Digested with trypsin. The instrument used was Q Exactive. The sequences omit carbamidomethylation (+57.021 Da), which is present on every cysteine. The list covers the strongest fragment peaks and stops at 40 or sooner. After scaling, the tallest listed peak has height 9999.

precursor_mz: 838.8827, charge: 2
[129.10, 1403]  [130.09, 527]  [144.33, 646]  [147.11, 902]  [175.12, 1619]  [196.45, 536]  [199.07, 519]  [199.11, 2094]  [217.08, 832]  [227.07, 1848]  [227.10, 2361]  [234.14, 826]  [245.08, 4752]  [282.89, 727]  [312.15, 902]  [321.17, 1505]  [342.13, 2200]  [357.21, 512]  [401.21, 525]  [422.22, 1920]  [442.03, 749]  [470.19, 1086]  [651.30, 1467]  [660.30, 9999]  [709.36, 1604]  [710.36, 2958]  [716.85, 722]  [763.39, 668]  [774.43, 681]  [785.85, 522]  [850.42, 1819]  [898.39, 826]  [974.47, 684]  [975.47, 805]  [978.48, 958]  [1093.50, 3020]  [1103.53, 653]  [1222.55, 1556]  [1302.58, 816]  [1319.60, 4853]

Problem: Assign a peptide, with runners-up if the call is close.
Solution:
* EDIPEDQSNNITSSK (near certain)

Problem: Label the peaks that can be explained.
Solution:
- 129.10: y1-H2O
- 130.09: y1-NH3
- 147.11: y1
- 199.11: PE-CO internal
- 217.08: a2
- 227.07: b2-H2O
- 227.10: PE internal
- 234.14: y2
- 245.08: b2
- 321.17: y3
- 342.13: PED internal
- 422.22: y4
- 470.19: PEDQ internal
- 651.30: y12-H2O^2
- 660.30: y12^2
- 716.85: y13^2
- 763.39: y7
- 850.42: y8
- 978.48: y9
- 1093.50: y10
- 1222.55: y11
- 1302.58: y12-NH3
- 1319.60: y12

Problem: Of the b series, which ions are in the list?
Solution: b2.

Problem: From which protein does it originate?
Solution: Astrocytic phosphoprotein PEA-15 (PEA15, A0A671XDX9), residues 29 to 43.